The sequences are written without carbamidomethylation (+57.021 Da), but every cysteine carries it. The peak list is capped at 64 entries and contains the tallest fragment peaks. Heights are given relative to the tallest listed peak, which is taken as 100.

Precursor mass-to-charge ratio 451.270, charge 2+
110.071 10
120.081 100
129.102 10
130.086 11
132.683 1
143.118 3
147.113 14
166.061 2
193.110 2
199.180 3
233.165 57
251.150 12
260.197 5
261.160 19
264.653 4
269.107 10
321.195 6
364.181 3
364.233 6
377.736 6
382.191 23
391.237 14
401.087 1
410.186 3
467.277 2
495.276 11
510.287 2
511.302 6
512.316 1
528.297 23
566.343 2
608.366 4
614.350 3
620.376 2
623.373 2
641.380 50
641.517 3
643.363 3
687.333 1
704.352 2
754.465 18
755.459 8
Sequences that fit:
#1 FLLHMLK	99%
Mods: none
Molecular formula: C44H72N10O8S
Precursor neutral mass: 900.525 Da
Cleavage: one end was not made by the enzyme
Identified fragments: imm F 120.081, a2 233.165, y5 641.380, internal LHM 382.191, y4 528.297, b2 261.160, y6 754.465, y3 391.237, y1 147.113, internal LH 251.150, internal LLHM 495.276, y1-NH3 130.086, internal HM 269.107, y1-H2O 129.102, imm H 110.071, y6++ 377.736, y5++ 321.195, internal LLH 364.233, b4 511.302, y2 260.197, y4++ 264.653, y4-H2O 510.287

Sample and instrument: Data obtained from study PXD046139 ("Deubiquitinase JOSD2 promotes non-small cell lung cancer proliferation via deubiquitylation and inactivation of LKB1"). Taxon: Homo sapiens. Sample conditions: material: cell lysate affinity pull-down. Digestion enzyme: trypsin. Fragmentation by HCD; spectra measured on Q Exactive Plus.